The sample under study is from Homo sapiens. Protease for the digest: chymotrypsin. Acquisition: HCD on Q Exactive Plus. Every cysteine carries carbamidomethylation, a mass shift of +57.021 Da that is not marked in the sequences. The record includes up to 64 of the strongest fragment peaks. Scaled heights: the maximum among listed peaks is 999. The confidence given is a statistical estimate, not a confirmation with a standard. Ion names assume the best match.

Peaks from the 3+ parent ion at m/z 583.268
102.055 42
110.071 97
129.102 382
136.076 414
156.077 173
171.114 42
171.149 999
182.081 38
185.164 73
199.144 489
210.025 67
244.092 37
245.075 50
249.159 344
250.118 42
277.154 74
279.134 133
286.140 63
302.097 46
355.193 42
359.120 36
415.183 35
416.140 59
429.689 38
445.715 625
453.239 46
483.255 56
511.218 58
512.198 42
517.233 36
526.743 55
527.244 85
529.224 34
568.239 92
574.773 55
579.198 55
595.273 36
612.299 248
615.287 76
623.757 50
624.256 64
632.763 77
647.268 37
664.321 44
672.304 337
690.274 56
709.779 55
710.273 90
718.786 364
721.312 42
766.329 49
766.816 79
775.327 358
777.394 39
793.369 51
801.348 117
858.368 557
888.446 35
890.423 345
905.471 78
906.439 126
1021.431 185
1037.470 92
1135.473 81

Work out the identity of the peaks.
[(156.08, "y1 +H"), (615.29, "y5"), (672.30, "y6 +G"), (801.35, "y7 +E"), (858.37, "y8 +G"), (429.69, "y8^2+"), (1021.43, "y9 +Y"), (511.22, "y9^2+"), (1135.47, "y10 +N"), (568.24, "y10^2+"), (632.76, "y11^2+ +E"), (690.27, "y12^2+ +D"), (718.79, "y13^2+ +G"), (775.33, "y14^2+ +I"), (199.14, "b2 +VV"), (890.42, "b8"), (623.76, "y11-18^2+"), (709.78, "y13-18^2+"), (710.27, "y13-17^2+"), (766.33, "y14-18^2+"), (766.82, "y14-17^2+"), (171.15, "a2"), (244.09, "internal EN"), (245.08, "internal DE"), (286.14, "internal IGD"), (302.10, "internal GDE"), (359.12, "internal DEN"), (415.18, "internal IGDE"), (416.14, "internal GDEN"), (102.06, "imm E"), (110.07, "imm H"), (136.08, "imm Y"), (624.26, "y11-18^2+ M+1")]

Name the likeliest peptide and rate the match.
1. VVIGDENYGEGSSREH (99%)

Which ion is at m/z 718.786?
m/z 718.786, ion y13^2+, the last 13 residues (GDENYGEGSSREH), charge 2+.